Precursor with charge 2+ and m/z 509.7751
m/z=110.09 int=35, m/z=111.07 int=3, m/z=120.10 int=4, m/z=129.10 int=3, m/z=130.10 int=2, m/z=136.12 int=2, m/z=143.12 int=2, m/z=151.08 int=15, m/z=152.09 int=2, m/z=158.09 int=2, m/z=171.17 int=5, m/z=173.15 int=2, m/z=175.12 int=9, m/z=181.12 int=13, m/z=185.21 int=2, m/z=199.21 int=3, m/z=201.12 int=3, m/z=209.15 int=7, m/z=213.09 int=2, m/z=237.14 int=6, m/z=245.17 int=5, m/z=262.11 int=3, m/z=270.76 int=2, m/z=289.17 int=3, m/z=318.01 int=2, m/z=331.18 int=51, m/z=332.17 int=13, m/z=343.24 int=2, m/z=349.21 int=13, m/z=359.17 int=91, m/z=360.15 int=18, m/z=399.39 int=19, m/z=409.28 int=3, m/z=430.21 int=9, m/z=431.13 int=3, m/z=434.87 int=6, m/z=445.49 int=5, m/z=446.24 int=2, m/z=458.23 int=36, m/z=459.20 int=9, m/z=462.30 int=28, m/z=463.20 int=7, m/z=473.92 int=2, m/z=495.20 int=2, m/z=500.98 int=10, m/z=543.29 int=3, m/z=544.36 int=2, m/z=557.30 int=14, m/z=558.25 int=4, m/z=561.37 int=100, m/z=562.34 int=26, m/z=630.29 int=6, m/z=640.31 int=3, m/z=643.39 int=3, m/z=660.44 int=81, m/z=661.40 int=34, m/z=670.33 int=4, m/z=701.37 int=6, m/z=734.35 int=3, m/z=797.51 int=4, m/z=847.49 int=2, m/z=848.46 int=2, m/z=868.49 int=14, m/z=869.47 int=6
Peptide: NFNGKVSPR (40%)
Labelled peaks:
120.10,imm(F)
158.09,y1-NH3
175.12,y1
245.17,b2-NH3
262.11,b2
359.17,y3
360.15,y3+i
458.23,y4
459.20,y4+i
500.98,parent-H2O²⁺
543.29,b5-H2O
561.37,b5
562.34,b5+i
660.44,b6
661.40,b6+i

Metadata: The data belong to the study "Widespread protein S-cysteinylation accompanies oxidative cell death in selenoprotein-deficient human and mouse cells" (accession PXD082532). The study's record names Homo sapiens and Mus musculus. Recorded for this sample: extract: in-gel tryptic digest. Peptides were generated by digestion with trypsin. The fragmentation method was HCD, and the measurements were made on Orbitrap Fusion Lumos. Fragment tolerance: 0.5 m/z.